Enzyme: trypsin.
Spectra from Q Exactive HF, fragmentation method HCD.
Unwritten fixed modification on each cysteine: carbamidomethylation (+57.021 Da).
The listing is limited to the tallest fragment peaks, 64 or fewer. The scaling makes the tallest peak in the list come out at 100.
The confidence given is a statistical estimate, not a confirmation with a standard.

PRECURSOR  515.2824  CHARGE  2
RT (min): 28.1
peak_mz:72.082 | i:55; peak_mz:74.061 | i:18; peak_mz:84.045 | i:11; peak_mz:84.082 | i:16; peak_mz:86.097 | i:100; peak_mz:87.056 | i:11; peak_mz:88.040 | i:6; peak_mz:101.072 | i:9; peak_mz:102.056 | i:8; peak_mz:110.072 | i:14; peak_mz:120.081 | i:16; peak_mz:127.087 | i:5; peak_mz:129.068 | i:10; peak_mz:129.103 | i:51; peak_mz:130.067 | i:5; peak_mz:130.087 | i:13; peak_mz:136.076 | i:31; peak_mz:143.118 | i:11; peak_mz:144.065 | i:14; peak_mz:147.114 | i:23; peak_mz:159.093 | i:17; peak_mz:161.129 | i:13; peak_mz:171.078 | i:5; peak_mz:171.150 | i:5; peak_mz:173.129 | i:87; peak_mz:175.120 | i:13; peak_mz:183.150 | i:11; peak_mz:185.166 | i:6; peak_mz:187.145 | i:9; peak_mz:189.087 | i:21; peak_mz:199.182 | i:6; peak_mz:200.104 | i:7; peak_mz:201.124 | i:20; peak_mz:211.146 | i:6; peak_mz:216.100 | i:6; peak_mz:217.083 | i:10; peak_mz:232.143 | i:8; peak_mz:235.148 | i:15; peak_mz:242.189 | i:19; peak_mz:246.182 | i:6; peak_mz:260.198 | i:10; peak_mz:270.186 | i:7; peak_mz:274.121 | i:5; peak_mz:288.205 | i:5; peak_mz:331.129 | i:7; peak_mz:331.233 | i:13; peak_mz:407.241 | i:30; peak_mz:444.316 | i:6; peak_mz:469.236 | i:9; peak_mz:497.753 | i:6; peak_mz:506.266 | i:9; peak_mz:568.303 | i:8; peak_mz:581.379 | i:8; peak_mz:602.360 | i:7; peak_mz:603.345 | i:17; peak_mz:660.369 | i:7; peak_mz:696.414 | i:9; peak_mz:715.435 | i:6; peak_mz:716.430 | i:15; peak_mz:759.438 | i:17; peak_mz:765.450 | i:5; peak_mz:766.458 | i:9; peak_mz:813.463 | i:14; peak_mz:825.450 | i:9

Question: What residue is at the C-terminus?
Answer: K, that is, lysine.

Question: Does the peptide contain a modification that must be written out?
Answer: No, none.

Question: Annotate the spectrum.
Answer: 72.082: Imm-V | 74.061: Imm-T | 84.045: Imm-E-H2O | 84.082: Imm-K-NH3 | 86.097: Imm-L/I | 88.040: a1 | 102.056: Imm-E | 129.103: y1-H2O | 130.087: y1-NH3 | 147.114: y1 | 189.087: a2 | 217.083: b2 | 246.182: y2 | 407.241: y7++ | 506.266: precursor-H2O++ | 568.303: internal-PLEEV | 603.345: y5 | 716.430: y6 | 813.463: y7

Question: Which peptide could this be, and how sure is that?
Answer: DTPLEEVVK
How sure: firm